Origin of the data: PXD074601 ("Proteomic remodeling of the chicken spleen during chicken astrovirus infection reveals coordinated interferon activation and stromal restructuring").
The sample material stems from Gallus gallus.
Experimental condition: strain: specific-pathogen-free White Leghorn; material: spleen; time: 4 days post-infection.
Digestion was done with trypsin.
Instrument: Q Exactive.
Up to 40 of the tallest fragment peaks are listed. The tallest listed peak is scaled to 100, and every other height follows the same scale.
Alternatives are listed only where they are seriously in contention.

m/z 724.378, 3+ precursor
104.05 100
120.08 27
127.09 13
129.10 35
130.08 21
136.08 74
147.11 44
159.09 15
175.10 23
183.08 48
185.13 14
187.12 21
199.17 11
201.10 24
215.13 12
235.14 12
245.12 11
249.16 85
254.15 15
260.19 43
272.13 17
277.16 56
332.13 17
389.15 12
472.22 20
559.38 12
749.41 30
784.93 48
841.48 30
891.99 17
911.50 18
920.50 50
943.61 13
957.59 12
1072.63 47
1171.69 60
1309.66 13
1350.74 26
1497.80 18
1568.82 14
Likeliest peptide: [+42.0106]-SAMGTLAFDEYGRPFLILK
Match probability: 90%
Next best: n/a
Elemental formula: C101H155N23O28S; Monoisotopic mass: 2170.1133 Da; Matched intensity: 53%; Protein match: T-complex protein 1 subunit epsilon (CCT5, Q5F411); Location: 2-20; Protein's organism: Gallus gallus; Precursor neutral mass: 2170.112 Da; Stretches of unproven order: S1-M3, D9-Y11, G12-L18
Fragment ions: 147.11 -> y1, 943.61 -> y8, 1350.74 -> y11, 1497.80 -> y12, 749.41 -> y12²⁺, 1568.82 -> y13, 784.93 -> y13²⁺, 841.48 -> y14²⁺, 891.99 -> y15²⁺, 920.50 -> y16²⁺, 332.13 -> b3, 389.15 -> b4, 129.10 -> y1-H2O, 911.50 -> y16-H2O²⁺, 183.08 -> b2-H2O, 104.05 -> imm(M), 120.08 -> imm(F), 136.08 -> imm(Y)
Probable co-eluting peptide: IYVDDGLISLLVK (2+), giving 277.16 -> b2, 559.38 -> y5, 957.59 -> y9, 1072.63 -> y10, 1171.69 -> y11